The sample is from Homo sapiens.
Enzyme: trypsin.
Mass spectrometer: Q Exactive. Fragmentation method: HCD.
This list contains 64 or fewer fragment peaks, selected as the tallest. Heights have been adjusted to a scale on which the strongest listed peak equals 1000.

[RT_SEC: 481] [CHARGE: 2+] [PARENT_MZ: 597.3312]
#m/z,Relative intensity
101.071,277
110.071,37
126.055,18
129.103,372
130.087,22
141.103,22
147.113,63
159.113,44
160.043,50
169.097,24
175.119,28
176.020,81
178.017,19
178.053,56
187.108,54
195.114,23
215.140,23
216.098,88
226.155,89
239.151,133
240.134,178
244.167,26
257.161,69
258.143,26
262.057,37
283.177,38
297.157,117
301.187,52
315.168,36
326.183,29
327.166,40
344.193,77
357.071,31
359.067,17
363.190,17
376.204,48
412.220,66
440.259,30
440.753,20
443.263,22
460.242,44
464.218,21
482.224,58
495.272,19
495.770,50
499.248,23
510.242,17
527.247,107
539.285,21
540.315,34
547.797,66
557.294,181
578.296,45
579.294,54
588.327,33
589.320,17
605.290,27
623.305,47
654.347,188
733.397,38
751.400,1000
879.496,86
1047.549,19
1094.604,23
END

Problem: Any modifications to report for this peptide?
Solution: No modification to report.

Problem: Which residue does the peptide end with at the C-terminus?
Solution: Lysine, symbol K.

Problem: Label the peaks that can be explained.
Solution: y1+ +K at 147.113 | y3+ +SE at 363.190 | y4+ +P at 460.242 | y5+ +P at 557.294 | y6+ +P at 654.347 | y7+ +P at 751.400 | y7++ at 376.204 | y8+ +K at 879.496 | y10++ +SQ at 547.797 | b2+ +VS at 187.108 | b3+ +Q at 315.168 | b4+ +K at 443.263 | b5+ +P at 540.315 | b10+ at 1047.549 | y1-H2O+ at 129.103 | y1-NH3+ at 130.087 | y2-H2O+ at 258.143 | y5-H2O+ at 539.285 | y7-H2O+ at 733.397 | y9-H2O++ at 495.272 | y9-NH3++ at 495.770 | b2-H2O+ at 169.097 | b3-H2O+ at 297.157 | a2+ at 159.113 | p-H2O++ at 588.327 | int. PP at 195.114 | int. SQ at 216.098 | int. KP at 226.155 | int. QK at 257.161 | int. SQK-H2O at 326.183 | int. SQK at 344.193 | Q immonium at 101.071

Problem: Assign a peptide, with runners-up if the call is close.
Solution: {"VSQKPPPPSEK": "very strong"}

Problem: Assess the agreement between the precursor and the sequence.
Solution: A theoretical m/z of 597.3299 puts the error at +2.2 ppm.

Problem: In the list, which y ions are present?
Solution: y1, y3, y4, y5, y6, y7, y8 and y10.

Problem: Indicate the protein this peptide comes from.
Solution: BAG family molecular chaperone regulator 3 (BAG3, O95817), residues 351 to 361.

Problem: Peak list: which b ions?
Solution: b2, b3, b4, b5 and b10.